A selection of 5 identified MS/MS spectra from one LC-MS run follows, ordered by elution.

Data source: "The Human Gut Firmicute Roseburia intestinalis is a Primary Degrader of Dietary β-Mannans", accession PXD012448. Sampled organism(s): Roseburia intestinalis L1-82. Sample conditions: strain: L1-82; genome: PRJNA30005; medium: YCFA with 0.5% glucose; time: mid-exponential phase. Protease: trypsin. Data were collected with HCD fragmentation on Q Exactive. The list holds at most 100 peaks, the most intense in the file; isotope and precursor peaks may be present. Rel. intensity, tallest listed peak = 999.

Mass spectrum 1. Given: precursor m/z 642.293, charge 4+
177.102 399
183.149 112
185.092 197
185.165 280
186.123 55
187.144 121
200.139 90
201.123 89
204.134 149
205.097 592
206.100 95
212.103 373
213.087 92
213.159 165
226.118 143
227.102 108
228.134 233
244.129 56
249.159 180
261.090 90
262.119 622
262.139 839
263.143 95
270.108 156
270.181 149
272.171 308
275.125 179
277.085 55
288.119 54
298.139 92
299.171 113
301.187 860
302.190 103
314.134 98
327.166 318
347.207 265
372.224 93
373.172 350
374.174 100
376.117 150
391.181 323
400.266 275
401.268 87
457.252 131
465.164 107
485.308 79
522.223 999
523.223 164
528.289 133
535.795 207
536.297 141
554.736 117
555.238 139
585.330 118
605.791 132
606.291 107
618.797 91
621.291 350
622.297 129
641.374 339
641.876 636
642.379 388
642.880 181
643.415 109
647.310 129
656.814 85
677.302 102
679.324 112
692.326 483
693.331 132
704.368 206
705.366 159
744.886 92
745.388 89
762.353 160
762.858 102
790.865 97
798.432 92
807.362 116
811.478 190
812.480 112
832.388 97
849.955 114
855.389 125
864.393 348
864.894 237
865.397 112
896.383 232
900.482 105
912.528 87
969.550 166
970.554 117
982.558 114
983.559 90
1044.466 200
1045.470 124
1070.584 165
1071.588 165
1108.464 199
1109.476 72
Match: FGGLADTIHHHGNTPDGM(+15.99)AVMEDK (99%)
Elemental formula: C108H164N32O37S2
Matched intensity: 44%
Bond coverage: 11 of 23
Matched peaks: 177.10 a2, 205.10 b2, 206.10 b2 iso1, 228.13 internal GGL, 244.13 y2-H2O, 262.12 b3, 262.14 y2, 263.14 y2 iso1, 270.11 internal PDG, 288.12 internal ADT, 299.17 internal GGLA, 373.17 y3-H2O, 374.17 y3-H2O iso1, 376.12 internal MED, 391.18 y3, 522.22 y4, 523.22 y4 iso1, 554.74 y10++, 555.24 y10++ iso1, 621.29 y5, 622.30 y5 iso1, 679.32 b13++, 692.33 y6, 693.33 y6 iso1, 832.39 y8-CH4SO, 855.39 b17-H2O++, 864.39 b17++, 864.89 b17++ iso1, 865.40 b17++ iso2, 896.38 y8, 1044.47 y10-CH4SO, 1045.47 y10-CH4SO iso1, 1108.46 y10, 1109.48 y10 iso1
Probably co-isolated: SPEGTGIIAGGPAR (2+), giving 185.09 b2, 314.13 b3, 457.25 y5, 528.29 y6, 641.37 y7, 811.48 y9, 912.53 y10, 969.55 y11

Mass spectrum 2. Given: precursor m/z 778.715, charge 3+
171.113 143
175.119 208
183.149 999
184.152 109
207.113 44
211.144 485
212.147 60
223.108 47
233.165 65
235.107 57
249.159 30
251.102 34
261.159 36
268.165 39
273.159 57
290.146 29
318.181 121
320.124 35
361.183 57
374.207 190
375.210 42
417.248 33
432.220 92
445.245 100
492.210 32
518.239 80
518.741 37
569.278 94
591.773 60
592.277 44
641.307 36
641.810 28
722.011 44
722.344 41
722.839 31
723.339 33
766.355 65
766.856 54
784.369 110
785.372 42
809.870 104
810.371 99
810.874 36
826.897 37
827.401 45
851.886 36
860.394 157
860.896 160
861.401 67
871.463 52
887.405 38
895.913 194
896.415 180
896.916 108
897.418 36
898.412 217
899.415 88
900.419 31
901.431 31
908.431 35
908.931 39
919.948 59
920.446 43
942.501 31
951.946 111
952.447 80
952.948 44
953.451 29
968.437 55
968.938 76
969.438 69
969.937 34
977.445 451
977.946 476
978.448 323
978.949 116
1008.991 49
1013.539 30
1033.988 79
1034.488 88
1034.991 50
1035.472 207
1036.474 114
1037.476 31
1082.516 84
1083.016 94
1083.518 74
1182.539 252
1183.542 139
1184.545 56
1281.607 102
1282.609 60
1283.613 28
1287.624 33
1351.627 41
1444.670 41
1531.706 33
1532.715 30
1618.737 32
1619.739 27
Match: AVPIYATSSYVFHNSQHAADR (99%)
Elemental formula: C104H152N30O32
Matched intensity: 87%
Bond coverage: 18 of 20
Source protein: L-methionine gamma-lyase (mgl_2, C7GAZ7)
Protein positions: 33-53
Matched peaks: 171.11 b2, 175.12 y1, 183.15 internal PI-CO, 184.15 internal PI-CO iso1, 207.11 internal YA-CO, 211.14 internal PI, 212.15 internal PI iso1, 223.11 internal SY-CO, 235.11 internal YA, 251.10 internal SY, 268.17 b3, 290.15 y2, 361.18 y3, 374.21 internal PIY, 375.21 internal PIY iso1, 432.22 y4, 445.25 internal PIYA, 518.24 y9++, 518.74 y9++ iso1, 569.28 y5, 591.77 y10++, 592.28 y10++ iso1, 641.31 y11++, 641.81 y11++ iso1, 722.01 y19+++, 722.34 y19+++ iso1, 766.36 y13++, 766.86 y13++ iso1, 784.37 y7, 785.37 y7 iso1, 809.87 y14++, 810.37 y14++ iso1, 810.87 y14++ iso2, 851.89 y15-NH3++, 860.39 y15++, 860.90 y15++ iso1, 861.40 y15++ iso2, 887.41 y16-NH3++, 895.91 y16++, 896.42 y16++ iso1, 896.92 y16++ iso2, 897.42 y16++ iso3, 898.41 y8, 899.42 y8 iso1, 900.42 y8 iso2, 901.43 y8 iso3, 968.44 y17-H2O++, 968.94 y17-NH3++, 969.44 y17-NH3++ iso1, 969.94 y17-NH3++ iso2, 977.45 y17++, 977.95 y17++ iso1, 978.45 y17++ iso2, 978.95 y17++ iso3, 1033.99 y18++, 1034.49 y18++ iso1, 1034.99 y18++ iso2, 1035.47 y9, 1036.47 y9 iso1, 1037.48 y9 iso2, 1082.52 y19++, 1083.02 y19++ iso1, 1083.52 y19++ iso2, 1182.54 y10, 1183.54 y10 iso1, 1184.55 y10 iso2, 1281.61 y11, 1282.61 y11 iso1, 1283.61 y11 iso2, 1444.67 y12, 1531.71 y13, 1532.72 y13 iso1, 1618.74 y14, 1619.74 y14 iso1
Probably co-isolated: SSIGEAAAGSPVNLER (2+), giving 417.25 y3, 871.46 y8, 942.50 y9, 1013.54 y10

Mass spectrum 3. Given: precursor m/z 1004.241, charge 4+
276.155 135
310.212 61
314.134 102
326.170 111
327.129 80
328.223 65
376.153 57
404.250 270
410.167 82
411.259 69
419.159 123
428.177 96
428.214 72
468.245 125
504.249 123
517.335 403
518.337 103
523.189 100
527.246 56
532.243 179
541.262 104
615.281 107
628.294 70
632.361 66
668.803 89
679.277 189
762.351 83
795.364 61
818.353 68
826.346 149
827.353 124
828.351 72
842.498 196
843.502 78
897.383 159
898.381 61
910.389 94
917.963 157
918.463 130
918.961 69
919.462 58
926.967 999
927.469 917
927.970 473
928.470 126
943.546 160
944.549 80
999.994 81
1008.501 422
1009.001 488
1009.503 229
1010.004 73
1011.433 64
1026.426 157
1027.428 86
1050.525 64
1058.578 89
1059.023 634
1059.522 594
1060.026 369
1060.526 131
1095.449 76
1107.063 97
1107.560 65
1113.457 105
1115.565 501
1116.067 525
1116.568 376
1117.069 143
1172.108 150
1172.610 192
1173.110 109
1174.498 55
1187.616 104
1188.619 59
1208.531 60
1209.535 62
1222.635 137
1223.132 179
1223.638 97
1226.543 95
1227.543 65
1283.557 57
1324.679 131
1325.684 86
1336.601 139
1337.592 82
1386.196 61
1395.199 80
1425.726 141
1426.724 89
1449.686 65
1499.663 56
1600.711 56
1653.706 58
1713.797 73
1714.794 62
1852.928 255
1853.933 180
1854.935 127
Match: GVDM(+15.99)IM(+15.99)FAESLGGTETLITYPTTQTHEDTPLDIKEK (99%)
Elemental formula: C174H277N41O63S2
Matched intensity: 88%
Bond coverage: 25 of 35
Source protein: Cys/Met metabolism PLP-dependent enzyme (mccB, C7GD73)
Protein positions: 329-364
Matched peaks: 276.16 y2, 310.21 internal TLI-H2O, 314.13 internal DTP, 326.17 internal PLD, 328.22 internal TLI, 376.15 internal DM(+15.99)I, 404.25 y3, 419.16 b4, 428.21 internal PTTQ, 468.25 b5-CH4SO, 504.25 a5, 517.34 y4, 518.34 y4 iso1, 523.19 internal DM(+15.99)IM(+15.99), 532.24 b5, 615.28 b6-CH4SO, 632.36 y5, 679.28 b6, 762.35 b7-CH4SO, 826.35 b7, 827.35 b7 iso1, 828.35 b7 iso2, 842.50 y7, 843.50 y7 iso1, 897.38 b8, 898.38 b8 iso1, 917.96 y16-H2O++, 918.46 y16-H2O++ iso1, 918.96 y16-H2O++ iso2, 919.46 y16-H2O++ iso3, 926.97 y16++, 927.47 y16++ iso1, 927.97 y16++ iso2, 928.47 y16++ iso3, 943.55 y8, 944.55 y8 iso1, 1008.50 y17++, 1009.00 y17++ iso1, 1009.50 y17++ iso2, 1010.00 y17++ iso3, 1026.43 b9, 1027.43 b9 iso1, 1058.58 y9, 1059.02 y18++, 1059.52 y18++ iso1, 1060.03 y18++ iso2, 1060.53 y18++ iso3, 1095.45 b10-H2O, 1113.46 b10, 1115.57 y19++, 1116.07 y19++ iso1, 1116.57 y19++ iso2, 1117.07 y19++ iso3, 1172.11 y20++, 1172.61 y20++ iso1, 1173.11 y20++ iso2, 1187.62 y10, 1188.62 y10 iso1, 1208.53 b11-H2O, 1209.54 b11-H2O iso1, 1222.64 y21++, 1223.13 y21++ iso1, 1223.64 y21++ iso2, 1226.54 b11, 1227.54 b11 iso1, 1283.56 b12, 1324.68 y11, 1325.68 y11 iso1, 1386.20 y25-NH3++, 1425.73 y12, 1426.72 y12 iso1, 1653.71 b16-H2O, 1852.93 y16, 1853.93 y16 iso1, 1854.94 y16 iso2

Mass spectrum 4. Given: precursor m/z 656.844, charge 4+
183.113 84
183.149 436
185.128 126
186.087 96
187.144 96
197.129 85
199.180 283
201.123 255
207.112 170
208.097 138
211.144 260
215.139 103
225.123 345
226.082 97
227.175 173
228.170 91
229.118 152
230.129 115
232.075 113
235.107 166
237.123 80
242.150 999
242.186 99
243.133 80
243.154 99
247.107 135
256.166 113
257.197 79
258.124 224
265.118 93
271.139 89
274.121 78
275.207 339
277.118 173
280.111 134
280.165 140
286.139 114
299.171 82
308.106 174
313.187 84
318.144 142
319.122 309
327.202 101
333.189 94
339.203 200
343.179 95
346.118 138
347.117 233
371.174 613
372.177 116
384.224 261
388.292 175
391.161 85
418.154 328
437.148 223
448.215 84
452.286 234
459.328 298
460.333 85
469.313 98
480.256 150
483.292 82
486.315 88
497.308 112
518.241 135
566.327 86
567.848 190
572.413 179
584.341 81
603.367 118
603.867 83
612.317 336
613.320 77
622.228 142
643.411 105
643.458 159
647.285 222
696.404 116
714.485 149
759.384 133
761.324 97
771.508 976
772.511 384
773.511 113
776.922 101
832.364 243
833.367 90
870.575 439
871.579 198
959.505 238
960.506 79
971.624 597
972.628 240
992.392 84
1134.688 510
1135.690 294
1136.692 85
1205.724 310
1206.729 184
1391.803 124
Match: IQPIC(+57.02)FENAC(+57.02)WAYTVGAAIAIKK (99%)
Elemental formula: C120H186N30O32S2
Matched intensity: 78%
Bond coverage: 16 of 22
Source protein: GGGtGRT protein (RIL182_01792, C7GFG3)
Protein positions: 47-69
Matched peaks: 183.11 internal TV-H2O, 183.15 internal PI-CO, 185.13 internal AI, 186.09 internal NA, 201.12 internal TV, 207.11 internal AY-CO, 211.14 internal PI, 225.12 b2-NH3, 230.13 internal WA-CO, 232.08 internal AC(+57.02), 235.11 internal AY, 237.12 internal YT-CO, 242.15 b2, 242.19 internal IK, 243.15 b2 iso1, 247.11 internal YT-H2O, 256.17 internal AAI, 257.20 y2-H2O, 258.12 internal WA, 265.12 internal YT, 274.12 internal IC(+57.02), 275.21 y2, 277.12 internal FE, 280.11 internal C(+57.02)F-CO, 299.17 internal VGAA, 308.11 internal C(+57.02)F, 313.19 internal GAAI, 319.12 internal C(+57.02)W-CO, 327.20 internal AAIA, 339.20 b3, 346.12 internal NAC(+57.02), 347.12 internal C(+57.02)W, 371.17 internal PIC(+57.02), 372.18 internal PIC(+57.02) iso1, 388.29 y3, 391.16 internal FEN, 418.15 internal AC(+57.02)W, 437.15 internal C(+57.02)FE, 452.29 b4, 459.33 y4, 460.33 y4 iso1, 486.32 y10++, 518.24 internal PIC(+57.02)F, 567.85 y11++, 572.41 y5, 603.37 y12++, 603.87 y12++ iso1, 612.32 b5, 613.32 b5 iso1, 647.29 internal PIC(+57.02)FE, 696.40 y13++, 714.49 y7, 759.38 b6, 761.32 internal PIC(+57.02)FEN, 771.51 y8, 772.51 y8 iso1, 773.51 y8 iso2, 870.58 y9, 871.58 y9 iso1, 971.62 y10, 972.63 y10 iso1, 1134.69 y11, 1135.69 y11 iso1, 1136.69 y11 iso2, 1205.72 y12, 1206.73 y12 iso1, 1391.80 y13

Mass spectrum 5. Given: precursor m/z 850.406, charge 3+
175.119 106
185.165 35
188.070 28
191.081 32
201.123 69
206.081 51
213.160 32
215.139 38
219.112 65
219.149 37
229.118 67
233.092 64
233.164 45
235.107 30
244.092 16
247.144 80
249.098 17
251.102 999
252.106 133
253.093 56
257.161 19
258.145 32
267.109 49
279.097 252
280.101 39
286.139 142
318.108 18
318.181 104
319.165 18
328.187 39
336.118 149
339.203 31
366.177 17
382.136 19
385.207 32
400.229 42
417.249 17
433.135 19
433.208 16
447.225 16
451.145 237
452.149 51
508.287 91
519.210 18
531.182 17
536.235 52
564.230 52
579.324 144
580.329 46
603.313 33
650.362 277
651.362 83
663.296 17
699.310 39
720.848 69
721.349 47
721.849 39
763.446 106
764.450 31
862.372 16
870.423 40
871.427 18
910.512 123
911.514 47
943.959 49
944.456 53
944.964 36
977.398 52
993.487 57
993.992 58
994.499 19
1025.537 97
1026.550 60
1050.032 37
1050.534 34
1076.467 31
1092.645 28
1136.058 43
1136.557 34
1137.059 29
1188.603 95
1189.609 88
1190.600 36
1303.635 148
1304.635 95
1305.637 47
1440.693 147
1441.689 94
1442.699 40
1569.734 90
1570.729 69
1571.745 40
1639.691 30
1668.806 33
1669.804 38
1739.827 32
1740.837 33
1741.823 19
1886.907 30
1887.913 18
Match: DYGDIVFAVEHDYDFIAASFVR (99%)
Elemental formula: C119H165N27O36
Matched intensity: 89%
Bond coverage: 18 of 21
Source protein: Pyruvate kinase (pyk, C7GDZ5)
Protein positions: 186-207
Matched peaks: 175.12 y1, 185.17 internal IV-CO, 201.12 internal DI-CO, 213.16 internal IV, 219.11 internal FA, 219.15 internal VF-CO, 229.12 internal DI, 235.11 internal SF, 247.14 internal VF, 249.10 internal EH-H2O, 251.10 a2, 252.11 a2 iso1, 253.09 internal HD, 257.16 y2-NH3, 267.11 internal EH, 279.10 b2, 280.10 b2 iso1, 286.14 internal GDI, 318.11 b3-H2O, 318.18 internal VFA, 328.19 internal DIV, 336.12 b3, 366.18 internal VEH, 382.14 internal EHD, 385.21 internal GDIV, 417.25 internal VFAV, 433.14 b4-H2O, 447.23 internal FAVE, 451.15 b4, 452.15 b4 iso1, 508.29 y4, 531.18 internal HDYD, 536.24 a5, 564.23 b5, 579.32 y5, 580.33 y5 iso1, 650.36 y6, 651.36 y6 iso1, 663.30 b6, 720.85 y12++, 721.35 y12++ iso1, 721.85 y12++ iso2, 763.45 y7, 764.45 y7 iso1, 870.42 y15++, 910.51 y8, 911.51 y8 iso1, 943.96 y16++, 944.46 y16++ iso1, 944.96 y16++ iso2, 993.49 y17++, 993.99 y17++ iso1, 994.50 y17++ iso2, 1025.54 y9, 1050.03 y18++, 1050.53 y18++ iso1, 1136.06 y20++, 1136.56 y20++ iso1, 1137.06 y20++ iso2, 1188.60 y10, 1189.61 y10 iso1, 1303.64 y11, 1304.64 y11 iso1, 1305.64 y11 iso2, 1440.69 y12, 1441.69 y12 iso1, 1442.70 y12 iso2, 1569.73 y13, 1570.73 y13 iso1, 1571.75 y13 iso2, 1639.69 b14, 1668.81 y14, 1669.80 y14 iso1, 1739.83 y15, 1740.84 y15 iso1, 1886.91 y16, 1887.91 y16 iso1